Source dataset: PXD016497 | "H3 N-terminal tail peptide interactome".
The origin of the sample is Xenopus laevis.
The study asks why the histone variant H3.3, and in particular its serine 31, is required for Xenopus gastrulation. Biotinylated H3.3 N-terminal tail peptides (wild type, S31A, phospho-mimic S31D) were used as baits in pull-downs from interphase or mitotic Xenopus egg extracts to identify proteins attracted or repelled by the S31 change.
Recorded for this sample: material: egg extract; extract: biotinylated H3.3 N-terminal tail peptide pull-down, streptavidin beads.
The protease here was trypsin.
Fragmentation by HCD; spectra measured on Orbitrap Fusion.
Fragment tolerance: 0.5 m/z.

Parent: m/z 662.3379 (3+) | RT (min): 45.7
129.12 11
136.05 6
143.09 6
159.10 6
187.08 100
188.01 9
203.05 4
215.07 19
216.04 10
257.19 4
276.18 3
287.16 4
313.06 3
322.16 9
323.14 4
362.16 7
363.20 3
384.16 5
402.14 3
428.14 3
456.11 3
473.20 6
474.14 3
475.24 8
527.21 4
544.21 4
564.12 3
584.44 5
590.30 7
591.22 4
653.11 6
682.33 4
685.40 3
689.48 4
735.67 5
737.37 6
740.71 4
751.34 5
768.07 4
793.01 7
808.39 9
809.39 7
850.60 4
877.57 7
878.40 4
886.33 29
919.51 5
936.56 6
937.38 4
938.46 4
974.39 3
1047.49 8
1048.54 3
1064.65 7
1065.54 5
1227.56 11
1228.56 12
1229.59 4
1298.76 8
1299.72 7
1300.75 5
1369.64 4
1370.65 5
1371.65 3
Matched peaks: 362.16 = y3, 475.24 = y4, 590.30 = y5, 737.37 = y6, 808.39 = y7, 936.56 = y8, 1064.65 = y9, 1227.56 = y10, 1298.76 = y11, 1369.64 = y12, 685.40 = y12^2, 793.01 = y14^2, 850.60 = y15^2, 886.33 = y16^2, 215.07 = b2, 257.19 = y2-H2O, 1047.49 = y9-NH3, 187.08 = a2, 129.12 = y1-H2O or y2-H2O^2, 136.05 = immonium Y, 937.38 = y8 13C, 1048.54 = y9-NH3 13C, 1065.54 = y9 13C, 1299.72 = y11 13C
Best match: TIADSQAAYQQAFDISKK - very high
Calculated mass: 1983.9902 Da
Bonds covered: 13 of 17
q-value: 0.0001
Protein match: Tyrosine 3-monooxygenase/tryptophan 5-monooxygenase activation protein theta S homeolog (ywhaq.S, Q7ZXH6)
Residues: 141-158
Residues the ladder does not order: T1-I2, S5-Q6, S16-K18